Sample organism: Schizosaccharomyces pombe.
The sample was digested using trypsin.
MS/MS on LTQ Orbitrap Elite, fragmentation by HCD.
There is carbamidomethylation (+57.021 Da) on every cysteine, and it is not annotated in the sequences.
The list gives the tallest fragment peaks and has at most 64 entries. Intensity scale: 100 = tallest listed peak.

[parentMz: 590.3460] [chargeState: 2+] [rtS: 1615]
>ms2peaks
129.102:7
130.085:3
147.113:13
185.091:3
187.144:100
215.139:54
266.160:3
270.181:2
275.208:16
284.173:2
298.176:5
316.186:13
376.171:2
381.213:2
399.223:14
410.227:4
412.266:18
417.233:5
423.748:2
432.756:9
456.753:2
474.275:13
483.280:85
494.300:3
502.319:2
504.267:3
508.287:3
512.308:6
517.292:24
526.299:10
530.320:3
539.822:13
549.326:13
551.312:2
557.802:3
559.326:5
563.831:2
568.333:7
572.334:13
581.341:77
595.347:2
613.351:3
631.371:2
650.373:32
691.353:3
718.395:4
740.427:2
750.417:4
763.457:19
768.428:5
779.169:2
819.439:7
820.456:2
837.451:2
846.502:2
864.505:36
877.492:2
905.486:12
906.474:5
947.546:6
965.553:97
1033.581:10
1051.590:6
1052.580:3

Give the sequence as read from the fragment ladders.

From precursor m/z 590.3460 and charge 2+, the neutral mass comes to 1178.677 Da.

y series, C-terminal end first, starting from the mass of water plus a proton (19.018):
y1 147.113: +128.095 = K
y2 275.208: +128.095 = K
y3 412.266: +137.058 = H
y4 549.326: +137.060 = H
y5 650.373: +101.047 = T
y6 763.457: +113.084 = L/I
y7 864.505: +101.048 = T
y8 965.553: +101.048 = T
Spacing between the final y ion and MH+: 214.13 = a gap that fits L/I + T (order open)

b series, reading in from the N-terminus, initial value a proton (1.007):
b2 215.139: +214.132 = a gap that fits L/I + T (order open)
b3 316.186: +101.047 = T
b4 417.233: +101.047 = T
b5 530.320: +113.087 = L/I
b6 631.371: +101.051 = T
b7 768.428: +137.057 = H
b8 905.486: +137.058 = H
b9 1033.581: +128.095 = K
Beyond the last b ion, up to the whole peptide (MH+, less water): 128.09 = K

Result: [214.132]TTLTHHKK, incomplete where a mass is shown. L is written for L/I.

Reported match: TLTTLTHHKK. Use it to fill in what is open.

Gap 214.132 -> TL (214.132)
Peptide mass: 1178.677 Da (calculated).

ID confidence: very strong, 99%
Matched peaks: a(2) = 187.144, y(8) = 965.553, y(8)²⁺ = 483.280, parent-H2O²⁺ = 581.341, b(2) = 215.139, y(7) = 864.505, y(5) = 650.373, b(9)²⁺ = 517.292, y(6) = 763.457, y(3) = 412.266, y(2) = 275.208, b(4)-H2O = 399.223, b(3) = 316.186, y(4) = 549.326, y(8)-H2O²⁺ = 474.275, y(1) = 147.113, y(9)²⁺ = 539.822, b(8) = 905.486, b(9) = 1033.581, y(7)²⁺ = 432.756, y(1)-H2O = 129.102, y(8)-H2O = 947.546, b(5)-H2O = 512.308, b(4) = 417.233, b(7) = 768.428, b(3)-H2O = 298.176, b(7)-H2O = 750.417, b(6)-H2O = 613.351, y(1)-NH3 = 130.085, b(9)-H2O²⁺ = 508.287, b(5) = 530.320, int(HK) = 266.160, int(THHK) = 504.267, b(6) = 631.371, y(7)-H2O²⁺ = 423.748, a(8) = 877.492, int(THH) = 376.171, a(7) = 740.427, y(7)-H2O = 846.502